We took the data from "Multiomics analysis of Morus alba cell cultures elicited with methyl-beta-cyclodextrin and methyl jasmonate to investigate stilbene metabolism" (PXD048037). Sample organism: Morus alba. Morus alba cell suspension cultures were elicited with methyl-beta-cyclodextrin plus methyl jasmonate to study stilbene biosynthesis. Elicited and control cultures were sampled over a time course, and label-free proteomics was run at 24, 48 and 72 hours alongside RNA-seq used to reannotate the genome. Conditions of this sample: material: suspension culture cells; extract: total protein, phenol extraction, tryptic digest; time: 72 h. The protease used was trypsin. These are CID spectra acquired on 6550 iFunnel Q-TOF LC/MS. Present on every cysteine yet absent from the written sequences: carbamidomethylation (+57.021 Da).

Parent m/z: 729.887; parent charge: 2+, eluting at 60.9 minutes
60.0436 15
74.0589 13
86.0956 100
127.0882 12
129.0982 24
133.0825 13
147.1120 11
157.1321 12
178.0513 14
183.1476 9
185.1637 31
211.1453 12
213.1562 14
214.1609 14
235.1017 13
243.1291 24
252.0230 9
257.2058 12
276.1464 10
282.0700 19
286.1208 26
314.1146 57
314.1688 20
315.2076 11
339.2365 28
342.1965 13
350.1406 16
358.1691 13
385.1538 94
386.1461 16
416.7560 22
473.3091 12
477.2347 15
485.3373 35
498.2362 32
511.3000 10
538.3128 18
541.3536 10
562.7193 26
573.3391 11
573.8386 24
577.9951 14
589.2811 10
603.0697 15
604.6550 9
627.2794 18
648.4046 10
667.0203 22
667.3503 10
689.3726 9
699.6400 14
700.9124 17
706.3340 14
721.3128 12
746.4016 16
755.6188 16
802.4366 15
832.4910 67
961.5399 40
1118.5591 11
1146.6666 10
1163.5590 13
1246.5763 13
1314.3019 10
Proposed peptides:
  IVEWEGGELIGEK (confidence 90%)
PTMs: none
Formula: C66H103N15O22
Calculated mass: 1457.7402 Da
Explained intensity: 15%
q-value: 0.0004
Observed mass: 1457.759 Da
Order not fixed by the main ion series: I1-V2, W4-G11
Peak assignments: 147.1120 [y(1)] | 276.1464 [y(2)] | 1246.5763 [y(11)] | 213.1562 [b(2)] | 342.1965 [b(3)] | 185.1637 [a(2)] | 86.0956 [imm(L/I)]